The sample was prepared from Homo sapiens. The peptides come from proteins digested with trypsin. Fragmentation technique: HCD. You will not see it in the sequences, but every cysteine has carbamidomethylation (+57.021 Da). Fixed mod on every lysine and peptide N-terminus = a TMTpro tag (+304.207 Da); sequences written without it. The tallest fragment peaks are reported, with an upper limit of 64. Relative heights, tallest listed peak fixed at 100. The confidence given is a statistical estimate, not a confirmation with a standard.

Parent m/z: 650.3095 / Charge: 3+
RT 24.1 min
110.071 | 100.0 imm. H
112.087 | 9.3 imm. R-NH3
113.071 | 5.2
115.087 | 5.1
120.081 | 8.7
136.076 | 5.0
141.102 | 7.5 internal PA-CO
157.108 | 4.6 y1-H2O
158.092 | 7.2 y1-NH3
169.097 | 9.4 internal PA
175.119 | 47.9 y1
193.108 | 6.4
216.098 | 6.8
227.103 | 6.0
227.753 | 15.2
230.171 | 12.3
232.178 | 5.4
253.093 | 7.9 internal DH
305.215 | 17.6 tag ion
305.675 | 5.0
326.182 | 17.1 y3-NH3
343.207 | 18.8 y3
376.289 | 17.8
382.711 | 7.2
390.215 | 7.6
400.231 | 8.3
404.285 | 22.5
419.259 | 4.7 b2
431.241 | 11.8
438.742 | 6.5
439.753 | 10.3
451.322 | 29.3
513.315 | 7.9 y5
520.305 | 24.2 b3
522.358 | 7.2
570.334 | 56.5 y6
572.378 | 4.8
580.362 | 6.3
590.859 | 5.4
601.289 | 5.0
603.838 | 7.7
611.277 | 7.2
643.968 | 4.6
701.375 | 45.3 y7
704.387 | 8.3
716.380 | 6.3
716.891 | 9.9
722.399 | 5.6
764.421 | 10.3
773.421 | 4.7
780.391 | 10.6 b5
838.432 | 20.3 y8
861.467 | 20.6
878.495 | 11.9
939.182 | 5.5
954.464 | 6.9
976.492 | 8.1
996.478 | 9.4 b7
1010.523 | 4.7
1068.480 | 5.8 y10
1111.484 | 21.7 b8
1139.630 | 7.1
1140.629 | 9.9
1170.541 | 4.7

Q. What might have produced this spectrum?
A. GGTMETDDHMGGIPAR
Conf.: near certain, 99%

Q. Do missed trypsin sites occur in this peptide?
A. None.

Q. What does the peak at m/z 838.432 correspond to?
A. Assignment for m/z 838.432: y8, i.e. the last 8 residues (HMGGIPAR), charge 1+.

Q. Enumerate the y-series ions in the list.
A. y1, y3, y5, y6, y7, y8 and y10.

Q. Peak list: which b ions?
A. b2, b3, b5, b7 and b8.